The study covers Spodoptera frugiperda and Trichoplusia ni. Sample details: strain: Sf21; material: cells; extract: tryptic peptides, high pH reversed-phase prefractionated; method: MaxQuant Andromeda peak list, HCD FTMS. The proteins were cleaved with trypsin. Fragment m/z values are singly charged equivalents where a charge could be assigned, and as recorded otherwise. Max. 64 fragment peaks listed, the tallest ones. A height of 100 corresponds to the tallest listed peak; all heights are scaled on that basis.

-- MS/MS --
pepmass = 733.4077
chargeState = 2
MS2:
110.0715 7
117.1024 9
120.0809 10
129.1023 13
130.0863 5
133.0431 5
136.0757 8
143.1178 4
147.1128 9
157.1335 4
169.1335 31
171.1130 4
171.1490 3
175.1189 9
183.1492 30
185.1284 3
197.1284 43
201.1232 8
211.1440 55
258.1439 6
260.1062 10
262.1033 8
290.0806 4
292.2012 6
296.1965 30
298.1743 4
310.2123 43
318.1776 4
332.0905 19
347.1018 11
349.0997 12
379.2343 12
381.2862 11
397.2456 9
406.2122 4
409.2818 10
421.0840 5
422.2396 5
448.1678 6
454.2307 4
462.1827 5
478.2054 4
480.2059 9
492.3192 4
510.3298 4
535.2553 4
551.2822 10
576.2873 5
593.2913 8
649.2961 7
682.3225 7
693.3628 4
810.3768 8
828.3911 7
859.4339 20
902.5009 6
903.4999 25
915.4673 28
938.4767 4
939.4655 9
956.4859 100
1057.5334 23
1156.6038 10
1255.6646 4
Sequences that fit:
1. LPVVTPPLNEMQK	0.99
Theoretical neutral mass: 1464.8010 Da; Mass error: -0.1 ppm; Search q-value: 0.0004; Precursor neutral mass: 1464.801 Da
Peak identities:
mz,ion
129.1023,y1-H2O
130.0863,y1-NH3
147.1128,y1
169.1335,PV-CO internal
183.1492,a2
197.1284,PV internal
201.1232,VT internal
211.1440,b2
258.1439,y2-NH3
260.1062,MQ internal
292.2012,b3-H2O
296.1965,PVV internal
298.1743,VTP internal
310.2123,b3
381.2862,a4
397.2456,PVVT internal
406.2122,y3
409.2818,b4
422.2396,PPLN internal
454.2307,PLNE internal
492.3192,b5-H2O
510.3298,b5
535.2553,y4
551.2822,PPLNE internal
649.2961,y5
682.3225,PPLNEM internal
859.4339,y7
938.4767,y8-H2O
939.4655,y8-NH3
956.4859,y8
1057.5334,y9
1156.6038,y10
1255.6646,y11